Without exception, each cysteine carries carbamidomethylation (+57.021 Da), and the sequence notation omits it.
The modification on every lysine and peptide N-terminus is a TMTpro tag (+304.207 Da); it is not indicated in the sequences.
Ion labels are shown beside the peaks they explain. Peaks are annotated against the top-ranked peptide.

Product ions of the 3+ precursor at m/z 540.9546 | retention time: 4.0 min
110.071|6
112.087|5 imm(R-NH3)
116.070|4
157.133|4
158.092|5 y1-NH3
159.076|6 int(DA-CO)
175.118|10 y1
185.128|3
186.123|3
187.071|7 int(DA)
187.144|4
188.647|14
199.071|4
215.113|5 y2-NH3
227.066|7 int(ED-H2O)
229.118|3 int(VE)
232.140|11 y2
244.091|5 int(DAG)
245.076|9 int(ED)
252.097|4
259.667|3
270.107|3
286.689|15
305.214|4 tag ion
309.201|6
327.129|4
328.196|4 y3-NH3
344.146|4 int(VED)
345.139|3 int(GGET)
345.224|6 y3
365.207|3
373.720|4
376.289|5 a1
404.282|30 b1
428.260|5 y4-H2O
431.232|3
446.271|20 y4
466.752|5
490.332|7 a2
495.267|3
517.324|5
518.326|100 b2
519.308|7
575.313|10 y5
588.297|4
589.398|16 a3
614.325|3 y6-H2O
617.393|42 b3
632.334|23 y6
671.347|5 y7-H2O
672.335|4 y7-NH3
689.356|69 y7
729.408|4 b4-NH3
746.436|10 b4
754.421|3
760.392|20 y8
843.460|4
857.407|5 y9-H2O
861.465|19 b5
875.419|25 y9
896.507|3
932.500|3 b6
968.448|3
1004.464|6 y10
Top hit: VNVEDAGGETLGR (99%)
Formula: C61[13C]7H114N18[15N]2O25
Matched intensity: 81%
Observed mass: 1619.842 Da
Residues the ladder does not order: none

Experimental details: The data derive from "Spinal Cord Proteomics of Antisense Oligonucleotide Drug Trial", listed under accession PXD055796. The sample was prepared from Homo sapiens. The sample: run type: fraction series; material: spinal cord tissue; extract: high-pH reversed-phase peptide fraction; fraction: 43. The proteins were cleaved with trypsin. The fragmentation method was HCD, and the measurements were made on Orbitrap Astral.